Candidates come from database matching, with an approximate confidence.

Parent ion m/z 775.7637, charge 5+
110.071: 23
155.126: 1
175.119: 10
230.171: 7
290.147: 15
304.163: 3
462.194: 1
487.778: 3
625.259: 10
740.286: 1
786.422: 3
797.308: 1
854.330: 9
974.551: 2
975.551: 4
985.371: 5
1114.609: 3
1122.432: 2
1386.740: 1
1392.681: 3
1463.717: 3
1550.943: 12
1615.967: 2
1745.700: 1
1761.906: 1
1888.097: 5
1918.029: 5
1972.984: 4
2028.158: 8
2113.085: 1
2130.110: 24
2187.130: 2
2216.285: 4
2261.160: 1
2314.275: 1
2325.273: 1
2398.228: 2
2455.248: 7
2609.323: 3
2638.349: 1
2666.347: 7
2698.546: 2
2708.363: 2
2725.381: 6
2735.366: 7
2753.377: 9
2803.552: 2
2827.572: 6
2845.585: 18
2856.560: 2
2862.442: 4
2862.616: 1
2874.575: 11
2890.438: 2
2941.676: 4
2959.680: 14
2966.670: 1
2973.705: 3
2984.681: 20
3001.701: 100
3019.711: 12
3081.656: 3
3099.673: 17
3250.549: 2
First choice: [TMT6plex]-NEC[Carbamidomethyl]NQC[Carbamidomethyl]K[TMT6plex]APK[TMT6plex]PDGPGGGPGGSHMGGN[Deamidated]YGDDR (confident, 99%)
Chemical formula: C150[13C]12H251N46[15N]3O55S3
Monoisotopic mass: 3873.7826 Da
Mass error: -0.1 ppm
Intensity explained: 38%
Taxon: Homo sapiens
Residues whose order the peaks leave open: N1-K7, P9-K10, P11-D12, P14-G16, P18-G19, G28-D29
Marked peaks:
2130.110	b12
110.071	H immonium
290.147	y2
625.259	y5
175.119	y1
2753.377	b21
854.330	y8
230.171	tag ion
2455.248	b17
2666.347	b20
2735.366	b21-H2O
2725.381	a21
1918.029	b10
985.371	y9
2862.442	a22
1463.717	b8
2609.323	b19
1392.681	b7
2890.438	b22
2187.130	b13
1122.432	y10
2398.228	b16
3250.549	b26
797.308	y7
740.286	y6
1745.700	y19
462.194	y4
2638.349	a20
2113.085	b12-NH3

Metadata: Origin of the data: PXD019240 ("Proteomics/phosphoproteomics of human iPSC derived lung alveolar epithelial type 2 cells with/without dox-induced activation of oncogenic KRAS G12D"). Source species: Homo sapiens. Sample conditions: strain: iPSC line with NKX2-1 GFP and SFTPC tdTomato reporters; material: iPSC-derived alveolar epithelial type 2 cells; genotype: doxycycline-inducible KRAS G12D in AAVS1; extract: whole proteome; tmt mix: doxycycline vs vehicle. Proteolytic enzyme: trypsin. Spectra were acquired on Q Exactive HF-X. The peak lists were processed by MaxQuant, which moves fragments of known charge to their 1+ m/z.